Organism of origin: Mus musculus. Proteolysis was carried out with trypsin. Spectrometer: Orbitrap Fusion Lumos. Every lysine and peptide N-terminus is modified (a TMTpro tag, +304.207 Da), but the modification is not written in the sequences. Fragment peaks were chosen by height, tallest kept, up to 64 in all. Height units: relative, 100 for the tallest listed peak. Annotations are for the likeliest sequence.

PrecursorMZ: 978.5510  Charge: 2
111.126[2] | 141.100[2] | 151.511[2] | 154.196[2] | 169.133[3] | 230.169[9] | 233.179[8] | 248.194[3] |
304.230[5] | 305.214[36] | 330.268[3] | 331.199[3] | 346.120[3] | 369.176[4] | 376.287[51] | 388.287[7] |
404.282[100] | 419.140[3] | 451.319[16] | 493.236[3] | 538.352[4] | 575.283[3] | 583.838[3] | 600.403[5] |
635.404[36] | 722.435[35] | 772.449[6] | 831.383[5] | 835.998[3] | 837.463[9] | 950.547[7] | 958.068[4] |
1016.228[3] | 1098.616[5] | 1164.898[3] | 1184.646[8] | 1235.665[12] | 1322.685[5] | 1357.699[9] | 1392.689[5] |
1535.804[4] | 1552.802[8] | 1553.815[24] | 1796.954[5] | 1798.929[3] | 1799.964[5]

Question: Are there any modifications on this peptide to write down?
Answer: No, none to report.

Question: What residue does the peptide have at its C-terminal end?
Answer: K, that is, lysine.

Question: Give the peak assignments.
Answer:
y1	451.319
y2	538.352
y3	635.404
y4	722.435
y5	837.463
y6	950.547
y8	1184.646
y12	1552.802
b1	404.282
b3	600.403
b5	772.449
a1	376.287
int(PVGD)	369.176
whole tag	305.214

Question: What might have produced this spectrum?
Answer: VPVGDSFLDSPSK
How sure: confident, 99%
Other contenders: none in contention